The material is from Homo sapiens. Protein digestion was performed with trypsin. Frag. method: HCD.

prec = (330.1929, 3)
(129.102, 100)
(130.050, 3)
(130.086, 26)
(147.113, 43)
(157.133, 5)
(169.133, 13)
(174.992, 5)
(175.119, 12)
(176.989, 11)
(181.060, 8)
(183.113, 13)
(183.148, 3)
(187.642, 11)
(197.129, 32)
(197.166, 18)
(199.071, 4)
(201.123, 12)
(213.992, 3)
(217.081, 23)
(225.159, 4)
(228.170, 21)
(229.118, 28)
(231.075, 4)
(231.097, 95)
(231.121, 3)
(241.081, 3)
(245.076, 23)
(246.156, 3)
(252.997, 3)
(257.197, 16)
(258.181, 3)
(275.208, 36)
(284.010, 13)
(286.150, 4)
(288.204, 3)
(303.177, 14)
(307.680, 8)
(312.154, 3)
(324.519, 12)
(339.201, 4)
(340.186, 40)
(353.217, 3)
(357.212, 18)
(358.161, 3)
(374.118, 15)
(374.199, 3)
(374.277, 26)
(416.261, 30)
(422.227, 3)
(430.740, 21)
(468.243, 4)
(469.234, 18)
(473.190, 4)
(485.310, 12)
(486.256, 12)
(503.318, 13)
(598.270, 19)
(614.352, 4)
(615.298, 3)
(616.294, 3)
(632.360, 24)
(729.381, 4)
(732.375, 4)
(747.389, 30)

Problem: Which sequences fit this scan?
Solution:
#1 KLDEEVKK (prob. 99%)

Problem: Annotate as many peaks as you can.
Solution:
147.113: y1 +K
275.208: y2 +K
374.277: y3 +V
187.642: y3^2
503.318: y4 +E
632.360: y5 +E
747.389: y6 +D
374.199: y6^2
430.740: y7^2 +L
357.212: b3 +KLD
486.256: b4 +E
615.298: b5 +E
129.102: y1-H2O
130.086: y1-NH3
257.197: y2-H2O
258.181: y2-NH3
485.310: y4-H2O
614.352: y5-H2O
307.680: y5-H2O^2
729.381: y6-H2O
422.227: y7-NH3^2
225.159: b2-NH3
339.201: b3-H2O
340.186: b3-NH3
468.243: b4-H2O
469.234: b4-NH3
598.270: b5-NH3
324.519: prec-NH3^3
201.123: LD-CO internal
217.081: DE-CO internal
228.170: VK internal
229.118: LD internal
245.076: DE internal
358.161: LDE internal
374.118: DEE internal
473.190: DEEV internal

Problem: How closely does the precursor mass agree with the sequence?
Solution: We calculate m/z 330.1940, so the error is -3.2 ppm.